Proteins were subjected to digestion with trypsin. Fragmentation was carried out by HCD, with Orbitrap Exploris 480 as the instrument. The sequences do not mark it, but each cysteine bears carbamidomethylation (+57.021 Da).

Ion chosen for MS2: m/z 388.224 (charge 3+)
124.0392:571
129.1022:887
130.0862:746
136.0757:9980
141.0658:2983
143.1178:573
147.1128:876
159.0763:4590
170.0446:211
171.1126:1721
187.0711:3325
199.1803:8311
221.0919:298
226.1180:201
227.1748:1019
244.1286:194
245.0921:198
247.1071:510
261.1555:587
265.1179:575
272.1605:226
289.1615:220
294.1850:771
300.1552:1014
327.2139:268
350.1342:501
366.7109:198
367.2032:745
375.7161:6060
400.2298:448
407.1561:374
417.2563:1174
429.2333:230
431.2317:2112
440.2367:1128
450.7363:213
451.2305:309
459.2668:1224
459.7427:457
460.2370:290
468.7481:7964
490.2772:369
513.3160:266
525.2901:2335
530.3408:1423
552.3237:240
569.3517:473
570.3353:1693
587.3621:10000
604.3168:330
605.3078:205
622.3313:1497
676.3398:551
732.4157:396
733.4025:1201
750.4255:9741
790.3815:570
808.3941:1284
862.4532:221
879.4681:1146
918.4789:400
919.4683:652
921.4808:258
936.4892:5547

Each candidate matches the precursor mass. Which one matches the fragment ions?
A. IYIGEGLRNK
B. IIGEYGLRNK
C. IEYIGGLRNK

Answer: B
Matched b and y ion counts: 7 for A, 14 for B and 7 for C.

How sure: highly likely, 95%
Could also be: LIGEYGLRNK (less likely, 5%)
Peak identities (top candidate): {"129.10": "y1-18", "130.09": "y1-17", "136.08": "imm(Y)", "143.12": "int. IG-28", "147.11": "y1", "159.08": "int. GE-28", "171.11": "int. IG", "187.07": "int. GE", "199.18": "a2", "221.09": "int. YG", "227.17": "b2", "244.13": "y2-17", "261.16": "y2", "294.19": "y5^2+", "300.16": "int. IGE", "327.21": "int. GLR", "350.13": "int. GEY", "367.20": "y6-17^2+", "375.72": "y6^2+", "400.23": "y3-17", "407.16": "int. GEYG", "417.26": "y3", "431.23": "y7-18^2+", "440.24": "y7^2+", "459.74": "y8-18^2+", "460.24": "y8-17^2+", "468.75": "y8^2+", "490.28": "int. YGLR", "513.32": "y4-17", "525.29": "y9^2+", "530.34": "y4", "570.34": "y5-17", "587.36": "y5", "733.40": "y6-17", "750.43": "y6", "879.47": "y7", "918.48": "y8-18", "919.47": "y8-17", "936.49": "y8"}